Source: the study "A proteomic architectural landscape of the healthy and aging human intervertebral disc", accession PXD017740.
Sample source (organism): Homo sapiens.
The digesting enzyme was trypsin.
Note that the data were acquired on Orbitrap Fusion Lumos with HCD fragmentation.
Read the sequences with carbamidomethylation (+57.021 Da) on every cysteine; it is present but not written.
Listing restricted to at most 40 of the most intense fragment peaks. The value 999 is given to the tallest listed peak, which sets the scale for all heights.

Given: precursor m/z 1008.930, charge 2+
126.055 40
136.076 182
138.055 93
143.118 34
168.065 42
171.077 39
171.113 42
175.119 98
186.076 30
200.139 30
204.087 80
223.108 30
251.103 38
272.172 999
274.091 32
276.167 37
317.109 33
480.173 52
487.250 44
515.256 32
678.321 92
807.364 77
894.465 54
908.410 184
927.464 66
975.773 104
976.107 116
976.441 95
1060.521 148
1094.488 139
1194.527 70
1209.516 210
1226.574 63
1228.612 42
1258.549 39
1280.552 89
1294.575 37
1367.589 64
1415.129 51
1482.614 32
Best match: VAYSNDSAN(+0.98)WTEYQDPR
Confidence: confident, 99%
Alternative assignments: nothing close
PTMs: deamidation on N9
Calculated mass: 2015.8497 Da
Bond coverage: 12 of 16
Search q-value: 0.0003
Stretches of unproven order: V1-A2, Y3-N5, Q14-D15
Ions assigned:
136.076,immonium Y
143.118,a2
171.113,b2
175.119,y1
223.108,internal-YS-CO
251.103,internal-YS
272.172,y2
317.109,internal-SND
480.173,internal-YSND
515.256,y4
678.321,y5
807.364,y6
908.410,y7
1094.488,y8
1209.516,y9
1280.552,y10
1367.589,y11
1482.614,y12